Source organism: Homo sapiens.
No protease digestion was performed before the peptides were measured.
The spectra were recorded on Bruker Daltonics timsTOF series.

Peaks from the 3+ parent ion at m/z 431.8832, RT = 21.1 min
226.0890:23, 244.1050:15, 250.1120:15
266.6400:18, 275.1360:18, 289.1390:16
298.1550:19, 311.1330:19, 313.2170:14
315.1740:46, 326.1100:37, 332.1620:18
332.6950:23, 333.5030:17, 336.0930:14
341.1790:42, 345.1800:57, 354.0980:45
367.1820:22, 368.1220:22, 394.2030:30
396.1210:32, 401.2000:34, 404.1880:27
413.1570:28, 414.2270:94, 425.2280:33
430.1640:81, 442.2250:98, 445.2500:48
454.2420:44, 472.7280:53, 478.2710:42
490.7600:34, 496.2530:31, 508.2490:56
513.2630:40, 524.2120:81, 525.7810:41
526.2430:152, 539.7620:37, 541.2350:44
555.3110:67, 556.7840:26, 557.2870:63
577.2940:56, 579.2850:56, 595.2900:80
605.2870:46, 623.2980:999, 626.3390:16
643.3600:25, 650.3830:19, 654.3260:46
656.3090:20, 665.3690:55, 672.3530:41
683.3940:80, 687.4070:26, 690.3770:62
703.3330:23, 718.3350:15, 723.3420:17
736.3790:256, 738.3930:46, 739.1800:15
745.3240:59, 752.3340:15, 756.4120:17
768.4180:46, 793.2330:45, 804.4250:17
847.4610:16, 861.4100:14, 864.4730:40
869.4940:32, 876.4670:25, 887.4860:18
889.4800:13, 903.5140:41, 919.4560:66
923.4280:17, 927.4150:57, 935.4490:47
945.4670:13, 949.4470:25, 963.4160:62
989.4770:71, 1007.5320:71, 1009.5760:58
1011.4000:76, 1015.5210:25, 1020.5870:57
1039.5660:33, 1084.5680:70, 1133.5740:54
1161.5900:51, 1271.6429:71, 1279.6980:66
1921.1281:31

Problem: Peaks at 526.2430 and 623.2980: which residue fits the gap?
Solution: Between the peaks lies a gap of 97.0550, matching proline (P), for which the residue mass is 97.0528.

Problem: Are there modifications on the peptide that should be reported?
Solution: No, there is none to report.

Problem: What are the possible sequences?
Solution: NEWKLPKDTY
Certainty: 99%

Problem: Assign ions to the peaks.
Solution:
- y4+, 526.2430
- y5+, 623.2980
- y6+, 736.3790
- y7+, 864.4730
- y8++, 525.7810
- b3+, 430.1640
- b9++, 556.7840
- y5-H2O+, 605.2870
- y7-NH3+, 847.4610
- y9-H2O+, 1161.5900
- b4-NH3+, 541.2350
- b5-NH3+, 654.3260
- internal-PKD, 341.1790
- internal-PKDT, 442.2250